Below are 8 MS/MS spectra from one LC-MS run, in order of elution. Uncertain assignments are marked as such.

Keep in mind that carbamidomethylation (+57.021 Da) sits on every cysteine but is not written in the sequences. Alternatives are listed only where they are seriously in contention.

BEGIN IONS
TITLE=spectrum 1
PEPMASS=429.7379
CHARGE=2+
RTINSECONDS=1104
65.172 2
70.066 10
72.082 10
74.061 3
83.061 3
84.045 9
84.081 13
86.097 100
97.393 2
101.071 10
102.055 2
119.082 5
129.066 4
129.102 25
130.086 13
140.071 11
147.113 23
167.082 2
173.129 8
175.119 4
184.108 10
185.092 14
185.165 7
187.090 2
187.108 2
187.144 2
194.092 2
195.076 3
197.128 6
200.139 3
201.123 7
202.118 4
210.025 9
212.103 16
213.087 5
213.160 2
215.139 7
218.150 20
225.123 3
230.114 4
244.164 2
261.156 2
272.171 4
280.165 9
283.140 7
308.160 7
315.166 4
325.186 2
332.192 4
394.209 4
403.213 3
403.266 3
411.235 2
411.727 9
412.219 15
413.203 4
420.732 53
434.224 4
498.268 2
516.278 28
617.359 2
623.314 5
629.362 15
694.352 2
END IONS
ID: QTLSPNAK (prob. 0.85)
Modifications: none | Calculated mass: 857.4607 Da | Taxon: Porites lobata | Precursor neutral mass: 857.461 Da
Fragment ions: 147.113 [y1]; 218.150 [y2]; 332.192 [y3]; 516.278 [y5]; 629.362 [y6]; 230.114 [b2]; 129.102 [y1-H2O]; 130.086 [y1-NH3]; 200.139 [y2-H2O]; 201.123 [y2-NH3]; 315.166 [y3-NH3]; 411.235 [y4-H2O]; 498.268 [y5-H2O]; 212.103 [b2-H2O]; 213.087 [b2-NH3]; 325.186 [b3-H2O]; 412.219 [b4-H2O]; 413.203 [b4-NH3]; 623.314 [b6-H2O]; 694.352 [b7-H2O]; 101.071 [a1]; 202.118 [a2]; 420.732 [prec-H2O++]; 167.082 [internal SP-H2O]; 185.092 [internal SP]; 187.144 [internal TL-CO]; 197.128 [internal TL-H2O]; 215.139 [internal TL]; 283.140 [internal PNA]; 70.066 [immonium P]; 74.061 [immonium T]; 84.045 [immonium Q-NH3]; 84.081 [immonium K-NH3]; 86.097 [immonium L/I]

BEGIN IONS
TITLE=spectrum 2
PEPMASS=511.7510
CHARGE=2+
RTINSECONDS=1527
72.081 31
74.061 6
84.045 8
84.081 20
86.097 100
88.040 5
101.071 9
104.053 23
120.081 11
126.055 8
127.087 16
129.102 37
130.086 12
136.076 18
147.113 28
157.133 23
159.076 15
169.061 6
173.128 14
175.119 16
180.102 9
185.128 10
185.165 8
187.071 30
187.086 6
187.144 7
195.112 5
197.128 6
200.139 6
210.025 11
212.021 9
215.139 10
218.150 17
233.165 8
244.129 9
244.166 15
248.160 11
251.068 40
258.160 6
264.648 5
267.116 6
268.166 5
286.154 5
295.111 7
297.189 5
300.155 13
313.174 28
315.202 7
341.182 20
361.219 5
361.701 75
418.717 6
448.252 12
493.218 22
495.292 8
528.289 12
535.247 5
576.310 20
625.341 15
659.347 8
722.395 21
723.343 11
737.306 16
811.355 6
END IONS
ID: DALM(ox)QSSVR (prob. 0.90)
Modifications: oxidation on M4 | Calculated mass: 1021.4862 Da | Precursor neutral mass: 1021.487 Da
Fragment ions: 175.119 [y1]; 361.219 [y3]; 448.252 [y4]; 576.310 [y5]; 723.343 [y6]; 418.717 [y7++]; 187.071 [b2]; 300.155 [b3]; 659.347 [y6-CH4SO]; 169.061 [b2-H2O]; 88.040 [a1]; 159.076 [a2]; 72.081 [immonium V]; 84.045 [immonium Q-NH3]; 86.097 [immonium L/I]; 101.071 [immonium Q]; 104.053 [immonium M]

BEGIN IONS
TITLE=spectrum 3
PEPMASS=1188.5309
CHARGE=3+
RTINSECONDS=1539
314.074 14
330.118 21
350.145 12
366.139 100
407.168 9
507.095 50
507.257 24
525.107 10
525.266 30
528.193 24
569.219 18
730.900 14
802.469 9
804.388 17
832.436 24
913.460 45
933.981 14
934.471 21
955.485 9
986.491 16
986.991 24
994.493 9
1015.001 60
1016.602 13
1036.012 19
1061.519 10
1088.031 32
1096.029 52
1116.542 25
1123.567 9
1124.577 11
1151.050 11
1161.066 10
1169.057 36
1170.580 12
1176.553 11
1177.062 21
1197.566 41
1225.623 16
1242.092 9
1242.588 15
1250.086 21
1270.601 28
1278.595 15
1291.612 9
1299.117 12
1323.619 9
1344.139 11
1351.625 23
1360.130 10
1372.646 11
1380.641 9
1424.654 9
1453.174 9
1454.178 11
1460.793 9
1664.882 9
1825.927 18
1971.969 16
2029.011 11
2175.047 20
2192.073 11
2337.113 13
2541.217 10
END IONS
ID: not identified
Precursor neutral mass: 3562.571 Da

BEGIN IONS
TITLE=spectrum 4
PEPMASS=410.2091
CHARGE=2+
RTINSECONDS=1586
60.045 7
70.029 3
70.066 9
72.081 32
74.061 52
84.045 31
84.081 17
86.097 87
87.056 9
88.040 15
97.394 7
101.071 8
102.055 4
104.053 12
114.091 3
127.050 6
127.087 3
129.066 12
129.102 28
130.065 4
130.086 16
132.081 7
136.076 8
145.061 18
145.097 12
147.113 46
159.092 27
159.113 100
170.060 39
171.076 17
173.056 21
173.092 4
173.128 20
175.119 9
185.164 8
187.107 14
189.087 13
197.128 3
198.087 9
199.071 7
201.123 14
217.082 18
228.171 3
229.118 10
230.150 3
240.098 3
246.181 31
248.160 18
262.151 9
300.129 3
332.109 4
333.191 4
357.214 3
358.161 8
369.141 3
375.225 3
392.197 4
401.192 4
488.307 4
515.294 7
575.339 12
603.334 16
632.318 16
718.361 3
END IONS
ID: TDDLEVK (prob. 0.95)
Modifications: none | Calculated mass: 818.4022 Da | Taxon: Porites lobata | Precursor neutral mass: 818.404 Da
Fragment ions: 147.113 [y1]; 246.181 [y2]; 375.225 [y3]; 488.307 [y4]; 603.334 [y5]; 718.361 [y6]; 217.082 [b2]; 332.109 [b3]; 129.102 [y1-H2O]; 130.086 [y1-NH3]; 228.171 [y2-H2O]; 357.214 [y3-H2O]; 199.071 [b2-H2O]; 74.061 [a1]; 189.087 [a2]; 358.161 [internal DLE]; 72.081 [immonium V]; 84.045 [immonium E-H2O]; 84.081 [immonium K-NH3]; 86.097 [immonium L/I]; 88.040 [immonium D]; 102.055 [immonium E]

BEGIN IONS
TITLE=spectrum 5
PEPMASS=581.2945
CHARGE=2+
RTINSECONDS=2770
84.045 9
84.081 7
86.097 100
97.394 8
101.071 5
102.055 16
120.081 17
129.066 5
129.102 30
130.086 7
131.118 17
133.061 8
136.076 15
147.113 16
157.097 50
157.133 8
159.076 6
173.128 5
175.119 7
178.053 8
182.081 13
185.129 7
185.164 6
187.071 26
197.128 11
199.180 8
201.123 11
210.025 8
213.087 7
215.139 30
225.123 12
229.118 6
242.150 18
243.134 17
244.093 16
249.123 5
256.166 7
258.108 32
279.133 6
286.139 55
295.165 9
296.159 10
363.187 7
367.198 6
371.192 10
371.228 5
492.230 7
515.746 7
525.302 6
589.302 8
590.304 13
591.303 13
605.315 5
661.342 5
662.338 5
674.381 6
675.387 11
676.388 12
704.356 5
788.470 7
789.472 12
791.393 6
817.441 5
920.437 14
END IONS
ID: LQEWIESEK (prob. 0.95)
Modifications: none | Calculated mass: 1160.5714 Da | Taxon: Porites lobata | Precursor neutral mass: 1160.574 Da
Fragment ions: 147.113 [y1]; 363.187 [y3]; 492.230 [y4]; 605.315 [y5]; 791.393 [y6]; 920.437 [y7]; 242.150 [b2]; 371.192 [b3]; 129.102 [y1-H2O]; 130.086 [y1-NH3]; 515.746 [y8-H2O++]; 225.123 [b2-NH3]; 84.045 [immonium E-H2O]; 84.081 [immonium K-NH3]; 86.097 [immonium L/I]; 101.071 [immonium Q]; 102.055 [immonium E]

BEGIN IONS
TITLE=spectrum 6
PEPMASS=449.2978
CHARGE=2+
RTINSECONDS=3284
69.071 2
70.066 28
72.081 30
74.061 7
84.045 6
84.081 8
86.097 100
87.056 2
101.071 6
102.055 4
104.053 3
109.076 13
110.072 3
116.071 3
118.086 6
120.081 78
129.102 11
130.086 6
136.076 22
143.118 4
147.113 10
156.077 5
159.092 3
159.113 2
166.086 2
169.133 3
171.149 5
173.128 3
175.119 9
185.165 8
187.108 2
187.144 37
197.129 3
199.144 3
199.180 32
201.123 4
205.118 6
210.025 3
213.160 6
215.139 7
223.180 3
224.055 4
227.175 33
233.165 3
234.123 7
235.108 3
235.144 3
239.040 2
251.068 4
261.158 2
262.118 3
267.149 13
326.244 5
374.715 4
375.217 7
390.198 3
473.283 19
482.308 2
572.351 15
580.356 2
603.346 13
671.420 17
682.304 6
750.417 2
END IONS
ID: ILVVGALGR (prob. 0.50)
Precursor neutral mass: 896.581 Da
Fragment ions: 175.119 [y1]; 473.283 [y5]; 572.351 [y6]; 671.420 [y7]; 227.175 [b2]; 326.244 [b3]; 199.180 [a2]; 72.081 [immonium V]; 86.097 [immonium L/I]

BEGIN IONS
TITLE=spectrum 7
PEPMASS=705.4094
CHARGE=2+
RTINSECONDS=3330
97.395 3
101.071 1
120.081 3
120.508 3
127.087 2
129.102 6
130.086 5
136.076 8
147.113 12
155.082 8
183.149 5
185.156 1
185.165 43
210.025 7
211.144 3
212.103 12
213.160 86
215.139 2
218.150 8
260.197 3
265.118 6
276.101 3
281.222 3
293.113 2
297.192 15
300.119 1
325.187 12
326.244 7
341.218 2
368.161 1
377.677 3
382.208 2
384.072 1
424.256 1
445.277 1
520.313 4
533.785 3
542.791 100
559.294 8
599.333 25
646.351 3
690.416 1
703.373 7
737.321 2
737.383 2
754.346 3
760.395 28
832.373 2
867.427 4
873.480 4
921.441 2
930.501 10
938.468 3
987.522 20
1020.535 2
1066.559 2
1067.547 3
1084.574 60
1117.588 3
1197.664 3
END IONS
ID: no peptide assigned
Precursor neutral mass: 1408.804 Da

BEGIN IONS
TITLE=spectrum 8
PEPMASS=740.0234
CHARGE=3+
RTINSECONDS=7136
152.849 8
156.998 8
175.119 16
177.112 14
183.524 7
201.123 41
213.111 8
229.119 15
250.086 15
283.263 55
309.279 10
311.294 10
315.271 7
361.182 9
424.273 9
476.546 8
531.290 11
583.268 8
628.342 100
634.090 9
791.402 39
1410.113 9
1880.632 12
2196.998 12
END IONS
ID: none found
Precursor neutral mass: 2217.048 Da

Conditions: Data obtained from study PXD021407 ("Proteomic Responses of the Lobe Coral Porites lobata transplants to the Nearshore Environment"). Organism: Porites lobata. Coral host S9 fraction in 6 M urea, centrifuged to remove zooxanthellae; reduced, alkylated, trypsin-digested; nanoLC C18 (5-35% acetonitrile, 90 min) on Q Exactive, top-20 DDA, triplicate injections, QC every 5th injection. Recorded for this sample: material: coral fragment; extract: host S9 post-mitochondrial protein fraction, tryptic digest. Proteolytic enzyme: trypsin. The measurements used Q Exactive as the mass spectrometer and HCD for fragmentation.